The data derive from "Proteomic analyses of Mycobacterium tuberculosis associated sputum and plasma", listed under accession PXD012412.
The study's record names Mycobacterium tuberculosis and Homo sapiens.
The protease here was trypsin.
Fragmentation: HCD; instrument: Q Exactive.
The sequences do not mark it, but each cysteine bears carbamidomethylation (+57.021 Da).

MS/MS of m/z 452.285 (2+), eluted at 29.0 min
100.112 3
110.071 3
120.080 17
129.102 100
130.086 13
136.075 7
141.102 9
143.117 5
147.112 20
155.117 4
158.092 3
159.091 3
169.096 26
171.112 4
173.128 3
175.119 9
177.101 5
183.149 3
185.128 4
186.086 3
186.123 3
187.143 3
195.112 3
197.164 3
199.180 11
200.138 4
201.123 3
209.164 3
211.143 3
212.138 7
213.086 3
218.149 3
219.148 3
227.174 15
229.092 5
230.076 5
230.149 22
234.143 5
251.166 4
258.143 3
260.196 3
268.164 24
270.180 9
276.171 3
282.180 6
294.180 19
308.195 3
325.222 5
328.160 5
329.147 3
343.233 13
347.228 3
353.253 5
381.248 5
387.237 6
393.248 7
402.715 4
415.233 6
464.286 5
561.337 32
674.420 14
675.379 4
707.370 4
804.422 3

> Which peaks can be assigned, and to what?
[(120.080, "imm. F"), (129.102, "y(1)-H2O"), (130.086, "y(1)-NH3"), (147.112, "y(1)"), (212.138, "b(2)-H2O"), (230.149, "b(2)"), (268.164, "int PAV"), (276.171, "y(2)-H2O"), (282.180, "int IPA"), (294.180, "y(2)"), (325.222, "b(3)-H2O"), (343.233, "b(3)"), (381.248, "int IPAV"), (393.248, "y(3)"), (415.233, "int PAVF"), (464.286, "y(4)"), (561.337, "y(5)"), (674.420, "y(6)")]

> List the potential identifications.
TKIPAVFK
Estimated confidence: very strong, 99%